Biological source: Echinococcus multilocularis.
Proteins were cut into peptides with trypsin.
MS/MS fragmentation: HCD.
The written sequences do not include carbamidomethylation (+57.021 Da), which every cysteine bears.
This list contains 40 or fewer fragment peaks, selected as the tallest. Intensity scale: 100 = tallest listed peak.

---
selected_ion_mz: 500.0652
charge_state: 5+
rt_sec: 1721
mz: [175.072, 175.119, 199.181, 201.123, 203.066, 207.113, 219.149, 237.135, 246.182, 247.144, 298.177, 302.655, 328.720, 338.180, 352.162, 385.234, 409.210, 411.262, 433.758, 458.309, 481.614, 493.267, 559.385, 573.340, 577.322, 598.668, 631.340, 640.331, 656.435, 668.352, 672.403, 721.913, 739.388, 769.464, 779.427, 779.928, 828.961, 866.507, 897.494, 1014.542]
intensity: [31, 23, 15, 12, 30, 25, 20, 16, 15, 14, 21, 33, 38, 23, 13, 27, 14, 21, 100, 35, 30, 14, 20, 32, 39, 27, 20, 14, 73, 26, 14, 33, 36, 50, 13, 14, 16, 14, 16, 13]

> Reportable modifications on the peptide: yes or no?
No modification to report.

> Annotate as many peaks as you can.
433.758 -> y8++, 769.464 -> y7, 458.309 -> y4, 721.913 -> y13++, 573.340 -> y5, 175.072 -> a2, 203.066 -> b2, 481.614 -> y13+++, 598.668 -> y16+++, 385.234 -> y7++, 175.119 -> y1, 828.961 -> y15++, 237.135 -> internal HV, 897.494 -> y16++, 672.403 -> y6, 866.507 -> y8, 779.928 -> y14++ isotope, 409.210 -> internal PPVD, 779.427 -> y14++, 352.162 -> internal HVD

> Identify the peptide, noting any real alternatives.
SDNTTAIHVDVRPSHPPVDVAIR, confident, 99%
Looks chimeric with: VFVHGGAATPSLLVK, 3+, precursor 499.29. Ions: 246.182 -> y2, 247.144 -> b2, 559.385 -> y5, 656.435 -> y6, 668.352 -> b7, 739.388 -> b8